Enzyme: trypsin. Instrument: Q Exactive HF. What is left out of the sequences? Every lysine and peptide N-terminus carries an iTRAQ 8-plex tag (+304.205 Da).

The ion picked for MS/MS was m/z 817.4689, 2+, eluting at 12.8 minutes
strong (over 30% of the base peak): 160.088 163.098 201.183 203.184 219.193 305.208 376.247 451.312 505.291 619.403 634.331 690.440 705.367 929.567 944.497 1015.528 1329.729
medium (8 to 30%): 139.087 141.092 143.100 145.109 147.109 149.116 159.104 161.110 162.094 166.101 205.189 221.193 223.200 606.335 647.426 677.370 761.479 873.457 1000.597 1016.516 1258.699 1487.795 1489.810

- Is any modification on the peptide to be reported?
  Modifications to report: none.

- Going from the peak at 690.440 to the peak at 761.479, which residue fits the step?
  The gap equals 71.039 and corresponds to alanine (A), which has a residue mass of 71.037.

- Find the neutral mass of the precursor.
  M = (m/z − 1.00728) × 2 = 1632.923 Da.

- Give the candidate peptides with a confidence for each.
  AEEAPAAAPAK (confident)

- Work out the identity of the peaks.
  y3 619.403, b4 705.367, b3 634.331, b1 376.247, y7 929.567, tag ion 305.208, b8 1015.528, b2 505.291, y1 451.312, y4 690.440, b7 944.497, a4 677.370, a3 606.335, y8 1000.597, y10 1258.699, b6 873.457, y5 761.479

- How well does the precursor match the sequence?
  From the calculated m/z, 817.4721, an error of -3.9 ppm follows.

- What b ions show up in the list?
  b1, b2, b3, b4, b6, b7 and b8.